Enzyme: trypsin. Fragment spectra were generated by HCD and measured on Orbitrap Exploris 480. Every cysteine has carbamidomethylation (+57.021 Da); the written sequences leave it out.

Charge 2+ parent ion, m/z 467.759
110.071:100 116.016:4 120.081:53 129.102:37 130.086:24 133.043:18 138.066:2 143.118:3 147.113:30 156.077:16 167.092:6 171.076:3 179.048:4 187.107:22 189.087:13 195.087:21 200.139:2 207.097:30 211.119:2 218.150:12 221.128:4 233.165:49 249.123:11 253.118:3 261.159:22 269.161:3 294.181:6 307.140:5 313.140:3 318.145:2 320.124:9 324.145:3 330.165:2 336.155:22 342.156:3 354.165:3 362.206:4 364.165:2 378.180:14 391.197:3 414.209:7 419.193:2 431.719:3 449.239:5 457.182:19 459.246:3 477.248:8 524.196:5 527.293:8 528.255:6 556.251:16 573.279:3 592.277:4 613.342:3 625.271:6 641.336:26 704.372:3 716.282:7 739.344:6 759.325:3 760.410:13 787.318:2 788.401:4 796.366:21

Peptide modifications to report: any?
No reportable modification.

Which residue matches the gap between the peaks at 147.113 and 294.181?
The peaks are 147.068 apart, matching phenylalanine (F) with residue mass 147.068.

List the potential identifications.
ARGEINFK - 0.90

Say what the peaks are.
120.081  imm F
129.102  y1-H2O
147.113  y1
641.336  b6
130.086  y1-NH3
261.159  y4(2+)
760.410  a7
527.293  b5
414.209  b4
294.181  y2
788.401  b7
613.342  a6
391.197  y3-NH3
459.246  parent-NH3(2+)
211.119  b2-NH3

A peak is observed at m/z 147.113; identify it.
The m/z 147.113 peak is y1, meaning the last residue (K), charge 1+.

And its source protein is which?
Neural cell adhesion molecule 1 (NCAM1, P31836), residues 195 to 202.

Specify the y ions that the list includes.
y1, y2 and y4.

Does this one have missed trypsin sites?
The number of missed sites is 1: after R2.